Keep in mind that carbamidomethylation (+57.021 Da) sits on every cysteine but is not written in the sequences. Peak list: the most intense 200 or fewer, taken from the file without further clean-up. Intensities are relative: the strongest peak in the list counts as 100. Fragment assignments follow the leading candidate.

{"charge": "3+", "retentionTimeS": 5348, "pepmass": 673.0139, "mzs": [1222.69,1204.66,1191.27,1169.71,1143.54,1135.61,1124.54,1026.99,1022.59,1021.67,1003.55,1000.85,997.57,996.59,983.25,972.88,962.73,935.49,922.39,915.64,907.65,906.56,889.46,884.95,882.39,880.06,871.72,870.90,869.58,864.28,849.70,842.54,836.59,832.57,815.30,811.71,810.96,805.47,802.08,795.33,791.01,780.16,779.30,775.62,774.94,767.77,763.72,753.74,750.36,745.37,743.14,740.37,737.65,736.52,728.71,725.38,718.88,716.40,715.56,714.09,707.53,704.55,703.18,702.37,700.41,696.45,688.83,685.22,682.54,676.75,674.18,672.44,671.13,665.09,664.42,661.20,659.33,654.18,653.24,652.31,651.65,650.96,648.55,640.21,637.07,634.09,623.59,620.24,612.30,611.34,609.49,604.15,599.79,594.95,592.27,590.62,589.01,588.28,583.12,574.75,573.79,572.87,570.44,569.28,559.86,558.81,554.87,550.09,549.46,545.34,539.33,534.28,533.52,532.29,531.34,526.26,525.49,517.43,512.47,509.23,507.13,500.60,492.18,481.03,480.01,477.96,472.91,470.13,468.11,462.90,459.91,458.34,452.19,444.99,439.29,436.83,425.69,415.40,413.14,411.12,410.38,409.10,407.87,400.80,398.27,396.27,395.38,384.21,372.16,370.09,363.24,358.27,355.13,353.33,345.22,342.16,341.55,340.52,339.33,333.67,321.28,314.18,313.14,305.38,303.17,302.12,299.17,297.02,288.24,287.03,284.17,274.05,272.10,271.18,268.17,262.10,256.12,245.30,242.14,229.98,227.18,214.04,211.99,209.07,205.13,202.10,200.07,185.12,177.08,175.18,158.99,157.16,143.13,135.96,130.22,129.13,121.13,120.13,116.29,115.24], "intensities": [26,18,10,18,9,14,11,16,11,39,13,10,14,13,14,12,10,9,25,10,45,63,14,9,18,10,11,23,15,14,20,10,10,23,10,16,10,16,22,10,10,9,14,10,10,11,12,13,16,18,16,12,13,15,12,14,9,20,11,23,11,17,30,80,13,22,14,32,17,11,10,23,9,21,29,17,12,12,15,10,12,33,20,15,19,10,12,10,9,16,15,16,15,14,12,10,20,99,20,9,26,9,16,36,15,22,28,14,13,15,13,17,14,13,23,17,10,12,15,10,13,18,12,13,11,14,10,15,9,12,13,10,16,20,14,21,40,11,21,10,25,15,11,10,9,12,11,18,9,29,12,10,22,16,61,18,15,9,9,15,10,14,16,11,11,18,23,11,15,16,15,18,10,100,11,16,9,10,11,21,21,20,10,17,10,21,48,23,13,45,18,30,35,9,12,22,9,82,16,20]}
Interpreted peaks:
y1 +R	175.18
y2 +I	288.24
y3 +G	345.22
y4 +W	531.34
y5 +G	588.28
y6 +N	702.37
y8 +GF	906.56
y9 +D	1021.67
y10 +N	1135.61
b2 +AA	143.13
b3 +G	200.07
b4 +V	299.17
b7 +AAQ	569.28
b11	996.59
b15 2+	715.56
y1-H2O	157.16
b8-H2O	664.42
y2-NH3 or a4	271.18
immonium F	120.13
b7 isotope	570.44
y6 isotope	703.18
y8 isotope	907.65
y9 isotope	1022.59
Match: AAGVAAQLLSNDGFNGWGIR (0.99)
Molecular formula: C89H137N27O27
Mass error: +1.1 ppm
Share of listed intensity explained: 27%
Bonds covered: 13 of 19
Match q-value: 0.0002
Order not shown by the fragments: A5-Q7, L8-S10, G13-F14

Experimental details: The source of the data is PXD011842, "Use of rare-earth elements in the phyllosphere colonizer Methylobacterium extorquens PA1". The biological material was derived from Methylorubrum extorquens PA1. Experimental condition: strain: PA1; material: bacterial cells. The peptides come from proteins digested with trypsin. Measured on Orbitrap Fusion (HCD). Low-resolution MS/MS; allow 0.5 m/z on fragment masses.